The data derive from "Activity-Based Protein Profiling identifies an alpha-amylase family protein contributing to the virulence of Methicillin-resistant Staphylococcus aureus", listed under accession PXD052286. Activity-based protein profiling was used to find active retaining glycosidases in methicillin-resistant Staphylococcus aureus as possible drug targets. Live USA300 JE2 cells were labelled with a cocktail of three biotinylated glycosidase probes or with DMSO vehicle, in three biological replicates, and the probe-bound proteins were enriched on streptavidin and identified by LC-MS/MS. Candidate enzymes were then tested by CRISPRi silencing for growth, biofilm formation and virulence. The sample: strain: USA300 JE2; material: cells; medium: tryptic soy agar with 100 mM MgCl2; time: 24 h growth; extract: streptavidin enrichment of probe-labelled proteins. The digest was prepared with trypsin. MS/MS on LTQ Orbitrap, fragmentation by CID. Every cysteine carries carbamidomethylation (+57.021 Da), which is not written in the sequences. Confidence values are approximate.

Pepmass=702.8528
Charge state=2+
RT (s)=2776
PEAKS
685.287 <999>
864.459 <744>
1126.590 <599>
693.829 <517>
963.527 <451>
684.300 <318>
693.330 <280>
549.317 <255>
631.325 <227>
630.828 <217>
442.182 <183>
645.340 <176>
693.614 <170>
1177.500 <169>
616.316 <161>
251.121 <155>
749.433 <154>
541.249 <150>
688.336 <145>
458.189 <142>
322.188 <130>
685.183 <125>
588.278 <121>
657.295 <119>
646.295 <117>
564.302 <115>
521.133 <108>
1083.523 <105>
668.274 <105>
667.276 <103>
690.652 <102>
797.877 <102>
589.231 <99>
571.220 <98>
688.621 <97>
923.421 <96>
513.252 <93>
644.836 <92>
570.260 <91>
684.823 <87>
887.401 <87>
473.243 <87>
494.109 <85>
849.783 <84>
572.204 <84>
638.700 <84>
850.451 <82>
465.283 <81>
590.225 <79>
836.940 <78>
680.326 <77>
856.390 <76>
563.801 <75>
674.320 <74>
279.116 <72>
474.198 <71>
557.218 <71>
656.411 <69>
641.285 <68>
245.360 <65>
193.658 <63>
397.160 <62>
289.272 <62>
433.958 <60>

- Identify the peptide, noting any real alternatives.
  * FMYVDSINIFR	0.99

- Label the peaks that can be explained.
  322.188 y2, 549.317 y4, 749.433 y6, 864.459 y7, 963.527 y8, 1126.590 y9, 563.801 y9^2, 279.116 b2, 442.182 b3, 541.249 b4, 856.390 b7, 1083.523 b9, 251.121 a2, 513.252 a4

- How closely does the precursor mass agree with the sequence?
  theoretical_mz=702.8527; error=+0.2 ppm.